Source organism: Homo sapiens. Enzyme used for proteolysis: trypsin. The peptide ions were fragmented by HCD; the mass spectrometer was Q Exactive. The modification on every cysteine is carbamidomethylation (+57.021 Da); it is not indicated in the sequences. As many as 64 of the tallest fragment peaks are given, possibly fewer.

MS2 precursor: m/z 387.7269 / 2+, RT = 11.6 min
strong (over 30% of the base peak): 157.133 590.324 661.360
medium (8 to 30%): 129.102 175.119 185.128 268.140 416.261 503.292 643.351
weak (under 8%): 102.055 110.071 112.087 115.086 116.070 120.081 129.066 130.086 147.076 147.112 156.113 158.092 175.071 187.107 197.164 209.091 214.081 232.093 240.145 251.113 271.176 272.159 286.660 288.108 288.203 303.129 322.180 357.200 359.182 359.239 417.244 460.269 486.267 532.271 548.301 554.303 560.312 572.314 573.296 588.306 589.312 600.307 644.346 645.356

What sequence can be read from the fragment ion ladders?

Neutral mass 773.439 Da (precursor m/z 387.7269, 2+).

y series | from C-terminus | start H2O + H+ (19.018):
y1 175.119: +156.101 = R
y2 288.203: +113.084 = L/I
y3 359.239: +71.036 = A
y4 416.261: +57.022 = G
y5 503.292: +87.031 = S
y6 590.324: +87.032 = S
y7 661.360: +71.036 = A
Beyond the last y ion, up to the whole peptide (MH+): 113.09 = L/I

Start at 1.007 (a proton) and follow the b series from the N-terminus:
b2 185.128: +184.121 = a gap that fits A + L/I (order open)
b3 272.159: +87.031 = S

LASSGALR, calculated mass 773.440 Da, is the peptide that was matched. The mass differences alone cannot distinguish L from I.

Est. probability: 0.99
Matched peaks: 112.09 imm R-NH3 | 129.07 int(GA) | 147.08 int(SS-CO) | 157.13 a2 | 158.09 y1-NH3 | 175.07 int(SS) | 175.12 y1 | 185.13 b2 | 214.08 int(SSG-H2O) | 232.09 int(SSG) | 271.18 y2-NH3 | 272.16 b3 | 286.66 y6-H2O^2+ | 288.20 y2 | 303.13 int(ASSG) | 322.18 y7-H2O^2+ | 359.24 y3 | 416.26 y4 | 486.27 y5-NH3 | 503.29 y5 | 572.31 y6-H2O | 573.30 y6-NH3 | 590.32 y6 | 643.35 y7-H2O | 661.36 y7